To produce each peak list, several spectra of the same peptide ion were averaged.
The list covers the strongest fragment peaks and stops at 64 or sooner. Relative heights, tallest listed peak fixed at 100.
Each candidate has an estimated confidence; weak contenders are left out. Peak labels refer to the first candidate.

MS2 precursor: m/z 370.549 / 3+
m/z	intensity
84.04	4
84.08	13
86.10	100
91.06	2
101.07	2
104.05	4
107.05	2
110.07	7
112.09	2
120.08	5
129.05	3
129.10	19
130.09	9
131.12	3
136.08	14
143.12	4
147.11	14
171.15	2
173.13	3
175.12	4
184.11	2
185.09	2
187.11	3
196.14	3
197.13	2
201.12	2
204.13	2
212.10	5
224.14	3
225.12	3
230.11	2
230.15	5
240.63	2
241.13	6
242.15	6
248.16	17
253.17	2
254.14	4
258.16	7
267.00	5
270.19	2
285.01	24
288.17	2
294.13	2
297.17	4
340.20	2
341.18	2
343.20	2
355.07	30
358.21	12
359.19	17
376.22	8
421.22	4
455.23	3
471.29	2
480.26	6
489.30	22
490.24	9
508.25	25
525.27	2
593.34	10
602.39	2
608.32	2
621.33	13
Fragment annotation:
ion	m/z
imm. Q-17	84.04
imm. K-17	84.08
imm. L/I	86.10
imm. Q	101.07
imm. R-17	112.09
y1-18	129.10
y1-17	130.09
imm. Y	136.08
y1	147.11
int. SI-28	173.13
int. SI	201.12
int. QT-18	212.10
int. QT	230.11
y2-18	230.15
b2-17	241.13
int. IQ	242.15
y2	248.16
b2	258.16
int. IQT	343.20
y3-18	358.21
y3-17	359.19
y3	376.22
b3	421.22
y4-18	471.29
a4	480.26
y4	489.30
b4-18	490.24
b4	508.25
a5	593.34
y5	602.39
b5	621.33
Putative IDs: {"TRYSIIQTK": 0.99}
Elemental formula: C49H84N14O15
Monoisotopic mass: 1108.6241 Da
Backbone bonds with an ion: 7 of 8
Taxon: Escherichia coli
Stretches of unproven order: T1-R2

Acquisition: Sample source (organism): Escherichia coli. Fragmentation used: HCD.